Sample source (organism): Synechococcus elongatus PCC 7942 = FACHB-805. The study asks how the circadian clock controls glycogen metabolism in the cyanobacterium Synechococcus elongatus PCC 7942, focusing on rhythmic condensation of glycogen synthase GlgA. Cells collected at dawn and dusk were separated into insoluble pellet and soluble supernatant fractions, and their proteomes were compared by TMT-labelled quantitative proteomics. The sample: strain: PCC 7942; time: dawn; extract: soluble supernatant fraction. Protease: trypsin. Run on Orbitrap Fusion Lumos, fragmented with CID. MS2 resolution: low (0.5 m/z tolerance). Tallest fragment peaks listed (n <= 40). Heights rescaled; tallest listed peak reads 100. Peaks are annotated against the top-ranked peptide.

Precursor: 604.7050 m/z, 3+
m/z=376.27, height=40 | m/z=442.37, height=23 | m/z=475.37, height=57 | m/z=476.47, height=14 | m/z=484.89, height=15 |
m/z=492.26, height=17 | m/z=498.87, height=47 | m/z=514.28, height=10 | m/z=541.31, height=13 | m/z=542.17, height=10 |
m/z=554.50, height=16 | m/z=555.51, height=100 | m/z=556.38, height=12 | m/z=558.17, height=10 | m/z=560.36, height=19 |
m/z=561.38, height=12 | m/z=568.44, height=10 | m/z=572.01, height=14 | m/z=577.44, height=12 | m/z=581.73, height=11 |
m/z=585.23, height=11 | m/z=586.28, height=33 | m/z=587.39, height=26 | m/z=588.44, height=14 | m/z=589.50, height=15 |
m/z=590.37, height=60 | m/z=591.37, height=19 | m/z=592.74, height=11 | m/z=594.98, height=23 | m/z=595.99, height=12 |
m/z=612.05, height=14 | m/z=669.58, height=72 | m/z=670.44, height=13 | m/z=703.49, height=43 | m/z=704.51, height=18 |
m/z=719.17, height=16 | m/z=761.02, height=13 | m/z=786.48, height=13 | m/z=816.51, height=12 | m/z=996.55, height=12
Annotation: [(376.27, "y1 +K(tmt)"), (475.37, "y2 +V"), (590.37, "y3 +D"), (703.49, "y4 +L"), (816.51, "y5 +I"), (514.28, "y7++ +PI"), (786.48, "b5"), (442.37, "b6++ +P"), (996.55, "b7 +I"), (498.87, "b7++"), (555.51, "b8++ +I"), (612.05, "b9++ +L"), (669.58, "b10++ +D"), (719.17, "b11++ +V"), (476.47, "y2 M+1"), (591.37, "y3 M+1"), (704.51, "y4 M+1")]
Potential peptides: {"(tmt)-DRDAVPIILDVK(tmt)": "99%"}
Mods: a TMT 6/10/11-plex tag on the N-terminus and a TMT 6/10/11-plex tag on K12 | Chemical formula: C76[13C]8H144N18[15N]2O23 | Monoisotopic mass: 1811.0922 Da | Share of listed intensity explained: 63% | Bonds covered: 7 of 11 | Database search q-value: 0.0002 | Precursor neutral mass: 1811.093 Da